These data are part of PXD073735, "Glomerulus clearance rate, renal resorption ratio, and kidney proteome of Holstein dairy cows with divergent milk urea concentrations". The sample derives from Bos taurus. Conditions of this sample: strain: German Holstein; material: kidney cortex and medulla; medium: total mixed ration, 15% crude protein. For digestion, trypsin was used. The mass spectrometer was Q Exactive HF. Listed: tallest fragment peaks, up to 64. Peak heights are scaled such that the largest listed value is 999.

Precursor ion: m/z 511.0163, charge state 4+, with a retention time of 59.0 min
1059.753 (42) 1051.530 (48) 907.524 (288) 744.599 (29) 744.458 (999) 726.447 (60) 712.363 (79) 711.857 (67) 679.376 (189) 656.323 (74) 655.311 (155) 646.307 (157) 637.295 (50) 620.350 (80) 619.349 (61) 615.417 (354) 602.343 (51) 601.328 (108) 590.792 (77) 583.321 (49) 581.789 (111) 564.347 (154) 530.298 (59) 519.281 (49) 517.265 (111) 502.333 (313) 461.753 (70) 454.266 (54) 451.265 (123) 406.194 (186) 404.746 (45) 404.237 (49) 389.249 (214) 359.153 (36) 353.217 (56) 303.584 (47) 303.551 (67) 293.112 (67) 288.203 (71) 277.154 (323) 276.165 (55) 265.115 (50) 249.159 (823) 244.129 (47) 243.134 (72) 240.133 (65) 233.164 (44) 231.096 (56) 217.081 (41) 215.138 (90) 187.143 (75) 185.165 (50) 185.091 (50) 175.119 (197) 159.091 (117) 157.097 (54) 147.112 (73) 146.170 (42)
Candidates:
  EKLTFLEEEDKDLYIR 99%
Modified residues: none
Chemical formula: C92H145N21O31
Monoisotopic mass: 2040.0415 Da
Error: -2.7 ppm
Share of listed intensity explained: 28%
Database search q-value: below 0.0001
Protein's organism: Bos taurus
Precursor neutral mass: 2040.036 Da
Marked peaks:
- 175.119: y1
- 679.376: y5
- 646.307: y10-H2O 2+
- 655.311: y10 2+
- 564.347: y4
- 451.265: y3
- 517.265: y8-H2O 2+
- 581.789: y9-H2O 2+
- 601.328: b5-H2O
- 712.363: y11 2+ 13C
- 590.792: y9 2+
- 288.203: y2
- 461.753: y7 2+
- 711.857: y11 2+
- 240.133: b2-H2O
- 619.349: b5
- 353.217: b3-H2O
- 454.266: b4-H2O
- 404.237: y6 2+
- 1051.530: y8
- 359.153: internal DKD